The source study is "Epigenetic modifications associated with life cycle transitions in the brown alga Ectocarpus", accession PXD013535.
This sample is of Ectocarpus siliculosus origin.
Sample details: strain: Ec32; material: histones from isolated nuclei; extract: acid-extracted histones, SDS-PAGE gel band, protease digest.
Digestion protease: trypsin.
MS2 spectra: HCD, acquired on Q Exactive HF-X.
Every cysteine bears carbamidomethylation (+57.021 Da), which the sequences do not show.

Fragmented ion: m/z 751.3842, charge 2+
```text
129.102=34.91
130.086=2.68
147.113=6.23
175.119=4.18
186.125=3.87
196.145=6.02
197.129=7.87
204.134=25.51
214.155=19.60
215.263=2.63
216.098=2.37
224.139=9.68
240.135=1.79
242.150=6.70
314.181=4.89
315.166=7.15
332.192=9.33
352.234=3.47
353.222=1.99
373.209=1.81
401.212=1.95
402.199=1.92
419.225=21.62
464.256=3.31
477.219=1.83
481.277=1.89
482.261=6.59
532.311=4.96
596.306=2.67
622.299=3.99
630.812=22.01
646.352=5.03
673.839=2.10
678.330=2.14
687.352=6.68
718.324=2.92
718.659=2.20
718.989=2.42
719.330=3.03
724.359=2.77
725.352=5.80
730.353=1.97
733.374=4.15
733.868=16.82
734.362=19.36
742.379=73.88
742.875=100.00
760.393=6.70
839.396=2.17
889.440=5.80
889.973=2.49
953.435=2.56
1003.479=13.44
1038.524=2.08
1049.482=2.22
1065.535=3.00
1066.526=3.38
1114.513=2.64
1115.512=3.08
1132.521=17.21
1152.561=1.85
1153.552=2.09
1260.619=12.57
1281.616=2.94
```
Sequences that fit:
  QLKENENNLSQGK: 0.99
Mods: none
Mass error: +0.4 ppm
Intensity explained: 84%
Bonds covered: 12 of 12
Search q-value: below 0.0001
Species: Ectocarpus siliculosus
Identified fragments:
y1	147.113
y2	204.134
y3	332.192
y4	419.225
y5	532.311
y6	646.352
y7	760.393
y8	889.440
y9	1003.479
y10	1132.521
y11	1260.619
y11++	630.812
y12++	687.352
b2	242.150
b6	742.379
b12++	678.330
y1-H2O	129.102
y1-NH3	130.086
y2-H2O	186.125
y3-H2O	314.181
y3-NH3	315.166
y4-H2O	401.212
y4-NH3	402.199
y10-H2O	1114.513
y11-NH3++	622.299
b2-H2O	224.139
b3-H2O	352.234
b3-NH3	353.222
b4-H2O	481.277
b4-NH3	482.261
b5-NH3	596.306
b6-H2O	724.359
b6-NH3	725.352
b7-NH3	839.396
b8-NH3	953.435
b8-NH3++	477.219
b9-H2O	1065.535
b10-H2O	1152.561
b10-NH3	1153.552
b11-NH3	1281.616
a2	214.155
precursor-NH3++	742.875
SQ internal	216.098
y10-H2O M+1	1115.512